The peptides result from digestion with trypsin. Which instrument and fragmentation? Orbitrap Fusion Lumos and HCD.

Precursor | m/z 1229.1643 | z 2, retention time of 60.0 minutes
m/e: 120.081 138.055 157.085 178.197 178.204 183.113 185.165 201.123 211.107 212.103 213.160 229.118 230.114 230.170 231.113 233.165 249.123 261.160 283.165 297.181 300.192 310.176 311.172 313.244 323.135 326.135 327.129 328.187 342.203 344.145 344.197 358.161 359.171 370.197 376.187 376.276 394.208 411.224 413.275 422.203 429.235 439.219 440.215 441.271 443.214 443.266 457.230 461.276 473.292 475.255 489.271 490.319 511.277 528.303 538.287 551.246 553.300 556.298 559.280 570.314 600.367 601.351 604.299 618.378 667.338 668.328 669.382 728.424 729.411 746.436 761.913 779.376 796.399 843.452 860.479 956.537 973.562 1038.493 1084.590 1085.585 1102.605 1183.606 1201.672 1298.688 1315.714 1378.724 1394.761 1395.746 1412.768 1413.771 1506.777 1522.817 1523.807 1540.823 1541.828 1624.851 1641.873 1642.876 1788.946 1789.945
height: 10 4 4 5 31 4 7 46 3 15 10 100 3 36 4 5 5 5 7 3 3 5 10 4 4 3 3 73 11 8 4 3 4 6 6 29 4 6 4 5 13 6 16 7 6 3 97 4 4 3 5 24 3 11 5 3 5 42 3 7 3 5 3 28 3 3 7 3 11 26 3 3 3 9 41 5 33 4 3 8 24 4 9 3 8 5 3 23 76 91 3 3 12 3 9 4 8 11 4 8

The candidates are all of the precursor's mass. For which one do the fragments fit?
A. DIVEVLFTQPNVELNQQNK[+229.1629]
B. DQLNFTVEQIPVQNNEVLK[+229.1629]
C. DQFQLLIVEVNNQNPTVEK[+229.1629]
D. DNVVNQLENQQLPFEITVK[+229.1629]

A, that is, DIVEVLFTQPNVELNQQNK[+229.1629]. Ion types: b and y; matched: 18 for A, 1 for B, 1 for C and 1 for D.

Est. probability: 99%
Fragment matches:
immonium F 120.081
IV-CO internal 185.165
a2 201.123
b2-H2O 211.107
PN internal 212.103
IV internal 213.160
b2 229.118
TQ internal 230.114
cleaved tag 230.170
FT-H2O internal 231.113
LF-CO internal 233.165
FT internal 249.123
LF internal 261.160
a3 300.192
b3-H2O 310.176
PNV internal 311.172
b3 328.187
IVE internal 342.203
y1 376.276
a4 429.235
b4-H2O 439.219
PNVE internal 440.215
IVEV internal 441.271
b4 457.230
VLFT internal 461.276
y2-NH3 473.292
EVLF internal 489.271
y2 490.319
a5 528.303
b5-H2O 538.287
PNVEL internal 553.300
b5 556.298
y3-H2O 600.367
y3-NH3 601.351
y3 618.378
PNVELN internal 667.338
b6 669.382
y4-H2O 728.424
y4-NH3 729.411
y4 746.436
y11-H2O++ 761.913
y5-NH3 843.452
y5 860.479
y6-NH3 956.537
y6 973.562
y7-H2O 1084.590
y7-NH3 1085.585
y7 1102.605
y8 1201.672
y9-NH3 1298.688
y9 1315.714
y10-H2O 1394.761
y10-NH3 1395.746
y10 1412.768
y10 M+1 1413.771
y11-H2O 1522.817
y11-NH3 1523.807
y11 1540.823
y12-NH3 1624.851
y12 1641.873
y12 M+1 1642.876
y13 1788.946
y13 M+1 1789.945